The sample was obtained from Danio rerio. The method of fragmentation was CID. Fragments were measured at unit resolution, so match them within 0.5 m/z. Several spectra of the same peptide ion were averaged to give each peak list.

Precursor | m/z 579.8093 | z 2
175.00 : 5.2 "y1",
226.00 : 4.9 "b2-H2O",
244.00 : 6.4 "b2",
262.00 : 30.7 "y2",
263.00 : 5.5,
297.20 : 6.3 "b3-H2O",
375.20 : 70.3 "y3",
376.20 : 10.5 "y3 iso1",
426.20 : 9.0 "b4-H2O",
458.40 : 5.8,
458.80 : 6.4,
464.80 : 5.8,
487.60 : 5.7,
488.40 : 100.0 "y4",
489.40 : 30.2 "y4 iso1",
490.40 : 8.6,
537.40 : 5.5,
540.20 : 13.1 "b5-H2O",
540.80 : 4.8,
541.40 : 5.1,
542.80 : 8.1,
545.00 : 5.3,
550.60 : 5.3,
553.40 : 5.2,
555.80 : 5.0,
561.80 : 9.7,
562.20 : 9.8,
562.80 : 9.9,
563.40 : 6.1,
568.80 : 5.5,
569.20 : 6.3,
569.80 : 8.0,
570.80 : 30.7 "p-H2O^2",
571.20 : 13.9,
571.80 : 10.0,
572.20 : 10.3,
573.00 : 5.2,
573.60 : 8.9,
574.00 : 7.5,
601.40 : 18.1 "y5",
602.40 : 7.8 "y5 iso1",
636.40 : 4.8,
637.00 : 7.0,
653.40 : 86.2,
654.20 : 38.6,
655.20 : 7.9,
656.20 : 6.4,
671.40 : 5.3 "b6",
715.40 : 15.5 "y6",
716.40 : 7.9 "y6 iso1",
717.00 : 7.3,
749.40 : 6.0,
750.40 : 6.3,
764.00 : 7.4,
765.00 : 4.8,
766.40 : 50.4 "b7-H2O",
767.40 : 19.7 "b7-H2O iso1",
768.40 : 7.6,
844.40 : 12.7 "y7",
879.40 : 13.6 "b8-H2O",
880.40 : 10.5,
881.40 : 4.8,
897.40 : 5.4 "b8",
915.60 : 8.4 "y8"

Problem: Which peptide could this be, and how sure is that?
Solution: ENAENIILSR, secure

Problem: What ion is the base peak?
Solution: The annotation at m/z 488.40 is y4, which stands for the last 4 residues (ILSR), charge 1+.

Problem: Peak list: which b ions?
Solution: b2, b6 and b8.